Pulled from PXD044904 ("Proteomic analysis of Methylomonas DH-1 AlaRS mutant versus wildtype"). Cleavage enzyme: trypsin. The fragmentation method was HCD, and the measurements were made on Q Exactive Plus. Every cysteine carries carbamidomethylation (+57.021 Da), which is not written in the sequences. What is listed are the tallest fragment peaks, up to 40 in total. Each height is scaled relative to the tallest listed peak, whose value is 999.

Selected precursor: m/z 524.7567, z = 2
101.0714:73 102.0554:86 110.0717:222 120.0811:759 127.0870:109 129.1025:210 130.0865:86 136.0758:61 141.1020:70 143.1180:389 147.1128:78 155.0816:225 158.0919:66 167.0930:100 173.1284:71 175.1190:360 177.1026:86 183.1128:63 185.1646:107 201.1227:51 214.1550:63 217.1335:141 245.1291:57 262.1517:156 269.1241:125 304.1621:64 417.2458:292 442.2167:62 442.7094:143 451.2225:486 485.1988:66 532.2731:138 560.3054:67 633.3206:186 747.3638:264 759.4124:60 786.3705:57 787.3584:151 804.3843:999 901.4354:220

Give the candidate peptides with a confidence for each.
{"FPGNTDIER": 0.99}

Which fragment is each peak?
m/z 102.0554: immonium E
m/z 120.0811: immonium F
m/z 127.0870: internal PG-28
m/z 155.0816: internal PG
m/z 158.0919: y1-17
m/z 175.1190: y1
m/z 217.1335: a2
m/z 245.1291: b2
m/z 269.1241: internal PGN
m/z 304.1621: y2
m/z 417.2458: y3
m/z 442.2167: y8-18(2+)
m/z 442.7094: y8-17(2+)
m/z 451.2225: y8(2+)
m/z 485.1988: internal PGNTD
m/z 532.2731: y4
m/z 633.3206: y5
m/z 747.3638: y6
m/z 786.3705: y7-18
m/z 787.3584: y7-17
m/z 804.3843: y7
m/z 901.4354: y8